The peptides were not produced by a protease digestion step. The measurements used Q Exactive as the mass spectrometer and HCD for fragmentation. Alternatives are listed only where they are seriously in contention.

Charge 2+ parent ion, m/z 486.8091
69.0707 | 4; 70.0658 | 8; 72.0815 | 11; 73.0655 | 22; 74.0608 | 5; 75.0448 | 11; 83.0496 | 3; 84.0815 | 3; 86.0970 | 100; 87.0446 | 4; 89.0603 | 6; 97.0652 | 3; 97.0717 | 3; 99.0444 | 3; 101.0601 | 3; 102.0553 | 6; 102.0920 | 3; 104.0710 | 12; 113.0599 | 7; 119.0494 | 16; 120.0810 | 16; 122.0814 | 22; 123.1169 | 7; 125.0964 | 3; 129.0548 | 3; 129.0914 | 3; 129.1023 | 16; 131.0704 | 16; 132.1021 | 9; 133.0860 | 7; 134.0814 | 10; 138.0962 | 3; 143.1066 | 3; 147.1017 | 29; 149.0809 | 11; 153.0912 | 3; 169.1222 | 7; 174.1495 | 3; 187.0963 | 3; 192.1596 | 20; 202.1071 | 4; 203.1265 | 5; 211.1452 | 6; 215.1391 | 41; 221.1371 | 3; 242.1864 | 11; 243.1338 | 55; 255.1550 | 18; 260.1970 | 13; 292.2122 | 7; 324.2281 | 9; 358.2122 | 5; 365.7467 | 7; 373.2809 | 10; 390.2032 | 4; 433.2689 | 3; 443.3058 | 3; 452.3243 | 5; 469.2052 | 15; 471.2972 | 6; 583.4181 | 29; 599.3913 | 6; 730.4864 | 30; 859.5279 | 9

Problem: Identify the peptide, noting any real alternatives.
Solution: {"IEFPILKL": "99%"}

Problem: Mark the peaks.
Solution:
70.0658: imm(P)
84.0815: imm(K-17)
86.0970: imm(L/I)
102.0553: imm(E)
120.0810: imm(F)
132.1021: y1
211.1452: internal PI
215.1391: a2
242.1864: y2-18
243.1338: b2
260.1970: y2
292.2122: y5^2
324.2281: internal PIL
358.2122: internal FPI
365.7467: y6^2
373.2809: y3
390.2032: b3
452.3243: internal PILK
471.2972: internal FPIL
583.4181: y5
730.4864: y6
859.5279: y7